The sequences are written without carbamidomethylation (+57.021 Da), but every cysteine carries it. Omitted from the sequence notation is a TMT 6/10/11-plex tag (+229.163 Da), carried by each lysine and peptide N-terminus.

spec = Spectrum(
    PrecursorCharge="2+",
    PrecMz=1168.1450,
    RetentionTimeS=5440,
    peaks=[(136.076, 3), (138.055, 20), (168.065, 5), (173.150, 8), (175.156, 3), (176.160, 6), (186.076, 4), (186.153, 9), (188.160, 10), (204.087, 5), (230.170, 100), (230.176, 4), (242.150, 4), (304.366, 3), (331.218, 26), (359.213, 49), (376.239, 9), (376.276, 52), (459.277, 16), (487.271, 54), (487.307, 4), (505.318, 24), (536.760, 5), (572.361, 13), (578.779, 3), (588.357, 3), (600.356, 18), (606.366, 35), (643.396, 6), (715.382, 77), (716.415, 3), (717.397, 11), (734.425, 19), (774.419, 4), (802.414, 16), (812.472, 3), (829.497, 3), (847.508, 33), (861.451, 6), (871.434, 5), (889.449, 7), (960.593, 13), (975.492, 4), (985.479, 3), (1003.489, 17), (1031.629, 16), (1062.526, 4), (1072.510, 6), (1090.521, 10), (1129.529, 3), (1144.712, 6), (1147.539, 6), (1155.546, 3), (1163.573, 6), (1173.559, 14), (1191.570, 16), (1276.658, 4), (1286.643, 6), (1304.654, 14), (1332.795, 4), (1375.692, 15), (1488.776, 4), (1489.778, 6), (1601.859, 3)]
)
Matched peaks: y1 (376.276), y2 (505.318), y3 (606.366), y4 (734.425), y5 (847.508), y6 (960.593), y7 (1031.629), y8 (1144.712), y10 (1332.795), b1 (359.213), b2 (487.271), b3 (600.356), b4 (715.382), b5 (802.414), b6 (889.449), b7 (1003.489), b8 (1090.521), b9 (1191.570), b10 (1304.654), b11 (1375.692), b12 (1488.776), b13 (1601.859), y2-H2O (487.307), y3-H2O (588.357), y4-H2O (716.415), y4-NH3 (717.397), y5-H2O (829.497), b6-H2O (871.434), b7-H2O (985.479), b8-H2O (1072.510), b9-H2O (1173.559), b10-H2O (1286.643), a1 (331.218), a2 (459.277), a3 (572.361), a5 (774.419), a6 (861.451), a7 (975.492), a8 (1062.526), a9 (1163.573), a10 (1276.658), internal QL (242.150), intact tag (230.170), b12 iso1 (1489.778)
Proposed peptide: EQLDSSNSTIAILQTEK
Match confidence: high
Mods: only the fixed ones
Molecular formula: C94[13C]8H173N23[15N]2O36
From protein: General vesicular transport factor p115 (USO1, O60763)
Protein positions: 876-892
Taxon: Homo sapiens
Neutral mass: 2334.275 Da

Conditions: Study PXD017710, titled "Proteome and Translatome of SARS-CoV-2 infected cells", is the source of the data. The analysed material came from Homo sapiens. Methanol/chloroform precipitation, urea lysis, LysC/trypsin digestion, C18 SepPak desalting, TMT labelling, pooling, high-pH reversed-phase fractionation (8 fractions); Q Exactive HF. Conditions of this sample: run type: fraction series; material: cells; fraction: 3. Digest: trypsin. Run on Q Exactive HF, fragmented with HCD.